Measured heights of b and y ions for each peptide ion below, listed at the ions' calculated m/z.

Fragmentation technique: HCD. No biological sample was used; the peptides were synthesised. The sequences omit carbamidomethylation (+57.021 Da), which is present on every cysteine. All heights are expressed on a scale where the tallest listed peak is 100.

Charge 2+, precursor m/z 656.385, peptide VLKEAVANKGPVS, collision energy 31
106.050	3	y1
205.118	5	y2
213.160	16	b2
302.171	14	y3
341.255	10	b3
359.193	13	y4
413.245	4	b8++
470.297	33	b4
487.287	16	y5
505.803	2	b10++
541.334	26	b5
550.309	100	y11++
554.330	9	b11++
601.330	19	y6
603.864	22	b12++
606.851	19	y12++
640.403	21	b6
672.367	42	y7
711.440	7	b7
771.436	27	y8
825.483	5	b8
842.473	39	y9
971.516	39	y10
1010.599	7	b10
1099.611	15	y11

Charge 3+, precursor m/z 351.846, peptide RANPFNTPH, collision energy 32
156.077	52	y1
228.146	7	b2
253.130	36	y2
342.188	100	b3
354.177	1	y3
439.241	3	b4
468.220	6	y4
615.289	1	y5

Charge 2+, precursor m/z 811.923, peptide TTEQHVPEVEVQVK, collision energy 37
147.113	24	y1
203.103	18	b2
246.181	30	y2
332.145	10	b3
374.240	24	y3
460.204	13	b4
461.717	6	b8++
473.308	28	y4
511.251	4	b9++
575.772	5	b10++
597.263	78	b5
602.351	9	y5
696.331	96	b6
701.419	11	y6
922.427	14	b8
927.515	100	y8
1021.495	12	b9
1026.583	15	y9
1150.537	24	b10
1163.642	5	y10
1249.606	8	b11
1377.664	6	b12

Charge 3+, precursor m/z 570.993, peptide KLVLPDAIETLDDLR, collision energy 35
175.119	13	y1
242.186	3	b2
288.203	96	y2
316.174	5	y5++
333.713	2	b6++
341.255	7	b3
366.698	2	y6++
403.230	24	y3
454.339	31	b4
518.257	58	y4
540.819	1	b10++
629.320	1	y11++
631.341	38	y5
666.419	32	b6
732.389	73	y6
737.456	100	b7
850.540	25	b8
861.431	67	y7
974.515	5	y8
979.582	10	b9
1045.552	2	y9
1080.630	5	b10
1160.579	1	y10

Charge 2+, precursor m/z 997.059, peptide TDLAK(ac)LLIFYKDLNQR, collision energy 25
175.119	5	y1
417.220	4	y3
530.305	29	y4
571.309	24	b5
645.331	24	y5
684.393	36	b6
773.426	24	y6
796.962	14	y12++
797.477	44	b7
832.480	17	y13++
889.022	61	y14++
910.561	31	b8
936.490	40	y7
1057.629	12	b9
1083.558	100	y8
1196.642	57	y9
1309.726	50	y10
1422.810	30	y11
1463.814	15	b12
1592.916	5	y12

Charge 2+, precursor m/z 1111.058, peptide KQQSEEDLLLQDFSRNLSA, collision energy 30
177.087	2	y2
257.161	38	b2
385.219	36	b3
472.251	12	b4
560.315	20	y5
601.294	25	b5
647.347	32	y6
730.337	22	b6
794.416	99	y7
845.364	67	b7
909.442	79	y8
958.448	44	b8
966.477	22	b16++
1023.019	53	b17++
1037.501	97	y9
1047.011	9	y18++
1066.535	34	b18++
1071.532	50	b9
1150.585	100	y10
1184.616	26	b10
1263.669	46	y11
1312.674	10	b11
1376.753	30	y12
1427.701	8	b12
1491.780	11	y13

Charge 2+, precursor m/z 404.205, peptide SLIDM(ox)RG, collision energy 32
201.123	48	b2
232.140	5	y2
304.147	6	y5++
379.176	81	y3
494.203	89	y4
607.287	100	y5
720.371	3	y6

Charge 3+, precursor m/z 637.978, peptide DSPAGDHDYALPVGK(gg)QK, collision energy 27
147.113	1	y1
203.066	5	b2
275.171	2	y2
385.730	85	y6++
442.272	6	y7++
479.680	1	b9++
515.199	9	b10++
517.309	2	y3
571.741	7	b11++
574.331	30	y4
620.267	2	b12++
673.399	15	y5
680.263	1	b7
685.365	1	y11++
770.452	100	y6
795.290	2	b8
806.908	5	y14++
855.434	27	y15++
954.573	2	y8
958.354	5	b9
1029.391	45	b10
1117.636	1	y9
1142.475	32	b11

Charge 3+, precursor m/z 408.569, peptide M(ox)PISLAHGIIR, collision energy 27
175.119	10	y1
245.095	5	b2
288.203	8	y2
298.187	59	y5++
333.706	37	y6++
358.180	6	b3
383.699	3	b7++
390.248	26	y7++
401.287	11	y3
412.210	2	b8++
433.764	54	y8++
445.212	2	b4
458.309	100	y4
490.306	30	y9++
538.832	30	y10++
558.296	1	b5
595.367	22	y5
629.333	3	b6
666.405	15	y6
779.489	5	y7
866.521	17	y8
979.605	2	y9

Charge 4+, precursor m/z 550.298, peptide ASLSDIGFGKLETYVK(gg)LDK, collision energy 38
147.113	36	y1
159.076	32	b2
262.140	45	y2
358.719	3	y5++
359.193	4	b4
375.224	44	y3
440.250	2	y6++
474.219	11	b5
617.362	100	y4
675.885	6	y10++
704.396	16	y11++
716.430	49	y5
777.930	11	y12++
791.412	5	b15++
806.441	34	y13++
862.983	16	y14++
879.493	24	y6
920.496	8	y15++
964.012	9	y16++
980.541	31	y7
1089.594	3	b11
1109.584	36	y8
1222.668	36	y9
1350.763	6	y10
1407.784	8	y11

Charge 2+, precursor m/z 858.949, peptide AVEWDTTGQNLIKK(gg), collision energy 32
171.113	50	b2
261.156	38	y1
300.155	29	b3
389.251	100	y2
486.235	5	b4
502.335	30	y3
508.298	2	y8++
558.822	1	y9++
601.262	6	b5
615.419	12	y4
702.309	4	b6
709.375	4	y11++
729.462	16	y5
773.897	1	y12++
857.520	7	y6
860.378	1	b8
914.542	36	y7
988.437	1	b9
1015.589	29	y8
1102.480	1	b10
1116.637	34	y9
1215.564	5	b11
1231.664	43	y10
1417.743	18	y11
1546.786	7	y12

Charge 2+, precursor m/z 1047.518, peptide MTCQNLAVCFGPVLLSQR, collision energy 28
175.119	12	y1
303.178	9	y2
390.210	29	y3
503.294	18	y4
521.185	3	b4
616.378	18	y5
635.228	11	b5
748.312	18	b6
812.499	18	y7
819.349	16	b7
851.459	15	y15++
869.520	44	y8
918.417	18	b8
1016.589	23	y9
1078.448	4	b9
1176.619	100	y10
1225.516	5	b10
1275.688	52	y11
1346.725	64	y12
1459.809	12	y13
1573.852	4	y14

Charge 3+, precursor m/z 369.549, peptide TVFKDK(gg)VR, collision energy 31
175.119	14	y1
201.123	10	b2
274.187	8	y2
380.227	34	y5++
453.761	35	y6++
503.296	3	y7++
516.325	21	y3
631.352	100	y4
759.447	27	y5
906.516	4	y6

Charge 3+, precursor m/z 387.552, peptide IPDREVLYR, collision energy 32
175.119	37	y1
338.182	6	y2
418.243	27	y6++
451.266	8	y3
475.756	20	y7++
524.283	100	y8++
550.335	6	y4
679.377	8	y5
710.383	9	b6